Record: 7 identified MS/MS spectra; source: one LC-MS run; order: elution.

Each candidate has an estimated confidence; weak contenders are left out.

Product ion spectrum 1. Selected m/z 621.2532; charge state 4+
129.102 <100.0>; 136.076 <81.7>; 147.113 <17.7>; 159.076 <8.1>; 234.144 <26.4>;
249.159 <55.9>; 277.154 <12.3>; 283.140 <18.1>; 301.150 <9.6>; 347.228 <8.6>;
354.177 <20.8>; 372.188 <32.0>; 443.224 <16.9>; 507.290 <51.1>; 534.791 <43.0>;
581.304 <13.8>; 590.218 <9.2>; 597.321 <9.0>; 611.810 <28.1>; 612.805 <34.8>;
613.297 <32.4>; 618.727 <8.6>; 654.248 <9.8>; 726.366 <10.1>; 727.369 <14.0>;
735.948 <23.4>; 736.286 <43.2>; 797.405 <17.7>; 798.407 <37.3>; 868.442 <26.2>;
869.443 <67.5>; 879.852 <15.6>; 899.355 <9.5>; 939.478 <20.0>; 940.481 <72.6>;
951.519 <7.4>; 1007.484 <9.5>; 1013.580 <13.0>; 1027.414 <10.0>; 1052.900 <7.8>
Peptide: YITGEC(+57.02)PHC(+57.02)HAEGAYGDQC(+57.02)EK
Estimated confidence: strong, 90%
Fragment matches:
129.102 y1-H2O
136.076 immonium Y
249.159 a2
736.286 y6
735.948 y19+++
147.113 y1
879.852 y15++
277.154 b2
1027.414 y9
899.355 y7
1052.900 y18++
Probable second peptide in the scan: GDKAAAESYLSK (2+), giving y2 234.144, b3 301.150, y3 347.228, b4 372.188, b5 443.224, y5 597.321, y6 726.366, y7 797.405, y8 868.442, y9 939.478

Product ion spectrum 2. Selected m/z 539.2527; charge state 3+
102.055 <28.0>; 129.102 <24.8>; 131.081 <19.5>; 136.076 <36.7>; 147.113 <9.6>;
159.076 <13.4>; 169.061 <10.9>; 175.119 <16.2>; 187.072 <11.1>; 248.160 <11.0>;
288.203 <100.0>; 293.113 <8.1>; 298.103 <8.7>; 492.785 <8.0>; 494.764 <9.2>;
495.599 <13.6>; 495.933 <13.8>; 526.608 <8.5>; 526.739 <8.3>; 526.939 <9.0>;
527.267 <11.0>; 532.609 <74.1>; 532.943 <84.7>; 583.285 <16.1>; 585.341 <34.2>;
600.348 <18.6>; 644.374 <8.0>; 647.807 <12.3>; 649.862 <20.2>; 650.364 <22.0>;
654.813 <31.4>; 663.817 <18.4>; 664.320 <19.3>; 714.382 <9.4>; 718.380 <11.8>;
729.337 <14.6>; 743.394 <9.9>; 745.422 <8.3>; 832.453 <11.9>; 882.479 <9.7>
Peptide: SAYELSSNNMRDTK
Estimated confidence: strong, 90%
Fragment matches:
136.076 immonium Y
102.055 immonium E
129.102 y1-H2O
131.081 a2
583.285 y10++
729.337 y12++
159.076 b2
647.807 y11++
248.160 y2
147.113 y1
526.739 y9++

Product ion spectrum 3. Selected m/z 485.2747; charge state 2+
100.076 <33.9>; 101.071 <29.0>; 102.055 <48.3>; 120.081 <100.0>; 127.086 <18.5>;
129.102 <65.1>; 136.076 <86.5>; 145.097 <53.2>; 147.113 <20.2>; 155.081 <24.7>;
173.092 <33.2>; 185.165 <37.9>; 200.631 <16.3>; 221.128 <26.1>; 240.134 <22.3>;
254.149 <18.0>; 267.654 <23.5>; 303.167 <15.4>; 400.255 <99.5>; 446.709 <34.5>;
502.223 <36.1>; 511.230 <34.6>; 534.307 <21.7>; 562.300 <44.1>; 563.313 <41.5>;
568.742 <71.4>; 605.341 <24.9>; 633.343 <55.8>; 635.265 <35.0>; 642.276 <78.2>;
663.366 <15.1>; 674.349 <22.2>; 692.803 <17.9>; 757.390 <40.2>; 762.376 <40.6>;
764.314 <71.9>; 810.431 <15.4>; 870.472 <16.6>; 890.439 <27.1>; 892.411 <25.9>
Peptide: VLFDKGYK
Estimated confidence: strong, 90%
Fragment matches:
120.081 immonium F
136.076 immonium Y
129.102 y1-H2O
757.390 y6
185.165 a2
147.113 y1
870.472 y7
Probable second peptide in the scan: IREYAEQYPGVK (3+), giving y4 400.255, b4 562.300, b6 762.376, b7 890.439

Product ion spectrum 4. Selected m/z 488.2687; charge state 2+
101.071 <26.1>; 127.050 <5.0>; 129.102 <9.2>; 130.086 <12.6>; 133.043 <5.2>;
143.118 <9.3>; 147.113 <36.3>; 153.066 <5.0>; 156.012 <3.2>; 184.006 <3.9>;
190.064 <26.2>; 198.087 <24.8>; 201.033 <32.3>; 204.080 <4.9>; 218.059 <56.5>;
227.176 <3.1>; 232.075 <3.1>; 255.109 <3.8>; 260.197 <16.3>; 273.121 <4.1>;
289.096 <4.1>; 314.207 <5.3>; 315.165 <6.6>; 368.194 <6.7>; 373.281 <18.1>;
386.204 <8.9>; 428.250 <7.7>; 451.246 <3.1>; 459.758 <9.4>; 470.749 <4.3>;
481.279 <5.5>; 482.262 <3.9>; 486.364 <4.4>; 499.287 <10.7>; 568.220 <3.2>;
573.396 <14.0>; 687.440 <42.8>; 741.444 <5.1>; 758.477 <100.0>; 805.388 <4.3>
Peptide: GC(+57.02)ANSILIK
Estimated confidence: very strong, 99%
Fragment matches:
758.477 y7
218.059 b2
687.440 y6
147.113 y1
190.064 a2
373.281 y3
260.197 y2
573.396 y5
130.086 y1-NH3
459.758 y8++
129.102 y1-H2O
386.204 internal ANSI
428.250 internal NSIL
315.165 internal NSI
314.207 internal SIL
133.043 immonium C(cam)
741.444 y7-NH3
204.080 internal C(+57.02)A-CO
486.364 y4
273.121 internal ANS
289.096 b3
255.109 internal ANS-H2O
227.176 internal IL
451.246 y8-NH3++
232.075 internal C(+57.02)A

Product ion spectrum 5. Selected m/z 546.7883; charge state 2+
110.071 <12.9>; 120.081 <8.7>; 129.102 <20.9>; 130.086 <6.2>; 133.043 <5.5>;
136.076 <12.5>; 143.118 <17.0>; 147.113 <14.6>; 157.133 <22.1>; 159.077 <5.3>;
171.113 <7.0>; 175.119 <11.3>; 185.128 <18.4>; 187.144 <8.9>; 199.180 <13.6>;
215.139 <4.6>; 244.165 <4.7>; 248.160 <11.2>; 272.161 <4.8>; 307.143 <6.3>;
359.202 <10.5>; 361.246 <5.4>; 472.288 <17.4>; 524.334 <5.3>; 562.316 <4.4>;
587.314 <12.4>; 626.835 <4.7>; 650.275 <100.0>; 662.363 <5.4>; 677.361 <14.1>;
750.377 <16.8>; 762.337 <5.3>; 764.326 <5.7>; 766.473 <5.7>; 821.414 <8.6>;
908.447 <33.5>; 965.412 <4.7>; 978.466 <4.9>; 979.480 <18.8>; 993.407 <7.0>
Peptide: IASAYDIPSR
Estimated confidence: very strong, 99%
Fragment matches:
908.447 y8
157.133 a2
979.480 y9
185.128 b2
472.288 y4
750.377 y6
136.076 immonium Y
587.314 y5
175.119 y1
359.202 y3
821.414 y7
272.161 b3
244.165 a3

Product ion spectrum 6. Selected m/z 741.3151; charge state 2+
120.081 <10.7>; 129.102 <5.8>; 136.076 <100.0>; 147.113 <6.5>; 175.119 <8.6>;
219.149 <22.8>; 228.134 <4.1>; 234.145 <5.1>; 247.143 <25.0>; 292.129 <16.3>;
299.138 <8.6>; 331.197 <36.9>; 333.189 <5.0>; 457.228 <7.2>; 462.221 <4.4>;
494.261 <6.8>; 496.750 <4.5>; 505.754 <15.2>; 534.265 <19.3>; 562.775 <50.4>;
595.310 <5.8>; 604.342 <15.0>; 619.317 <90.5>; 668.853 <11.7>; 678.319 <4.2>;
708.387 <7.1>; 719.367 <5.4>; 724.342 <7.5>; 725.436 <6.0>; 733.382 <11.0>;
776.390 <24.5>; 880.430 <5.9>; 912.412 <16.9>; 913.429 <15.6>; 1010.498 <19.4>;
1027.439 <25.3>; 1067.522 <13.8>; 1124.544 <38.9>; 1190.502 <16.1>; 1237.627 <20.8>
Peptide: AGYYDGMETYPSK
Estimated confidence: very strong, 99%
Fragment matches:
136.076 immonium Y
331.197 y3
1027.439 y9
912.412 y8
292.129 b3
1190.502 y10
494.261 y4
147.113 y1
595.310 y5
129.102 y1-H2O
234.145 y2

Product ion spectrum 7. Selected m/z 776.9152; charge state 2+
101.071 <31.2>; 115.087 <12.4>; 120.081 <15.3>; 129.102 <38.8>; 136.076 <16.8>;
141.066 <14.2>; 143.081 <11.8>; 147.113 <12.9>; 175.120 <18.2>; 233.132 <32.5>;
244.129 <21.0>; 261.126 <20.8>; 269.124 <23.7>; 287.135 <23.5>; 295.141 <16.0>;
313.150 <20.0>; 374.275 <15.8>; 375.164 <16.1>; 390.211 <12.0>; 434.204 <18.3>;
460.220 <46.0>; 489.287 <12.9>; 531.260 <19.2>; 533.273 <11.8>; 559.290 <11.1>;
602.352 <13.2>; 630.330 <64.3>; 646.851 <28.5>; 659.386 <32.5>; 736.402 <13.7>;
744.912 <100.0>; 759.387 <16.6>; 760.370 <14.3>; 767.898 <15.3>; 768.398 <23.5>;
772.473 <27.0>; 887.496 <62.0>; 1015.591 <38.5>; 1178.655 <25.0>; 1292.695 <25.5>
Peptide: M(+15.99)INYKDLGLVNTR
Estimated confidence: very strong, 99%
Fragment matches:
744.912 precursor-CH4SO++
630.330 b11-H2O++
887.496 y8
1015.591 y9
233.132 a2
659.386 y6
646.851 y11++
772.473 y7
1292.695 y11
1178.655 y10
768.398 precursor-NH3++
244.129 internal KD
261.126 b2
175.120 y1
136.076 immonium Y
375.164 b3
767.898 precursor-H2O++
489.287 y4
390.211 y3

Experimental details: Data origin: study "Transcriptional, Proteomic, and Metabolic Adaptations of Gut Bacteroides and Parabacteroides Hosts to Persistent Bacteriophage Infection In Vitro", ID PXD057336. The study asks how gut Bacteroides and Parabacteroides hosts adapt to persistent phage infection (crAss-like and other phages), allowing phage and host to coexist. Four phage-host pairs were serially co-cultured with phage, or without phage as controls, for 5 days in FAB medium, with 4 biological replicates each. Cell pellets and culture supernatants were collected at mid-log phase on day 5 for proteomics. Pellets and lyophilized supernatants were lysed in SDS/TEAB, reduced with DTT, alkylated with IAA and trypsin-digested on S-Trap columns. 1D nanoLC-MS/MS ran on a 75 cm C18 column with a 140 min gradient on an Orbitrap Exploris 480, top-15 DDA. The protease used was trypsin. Recorded with HCD fragmentation (instrument: Orbitrap Exploris 480).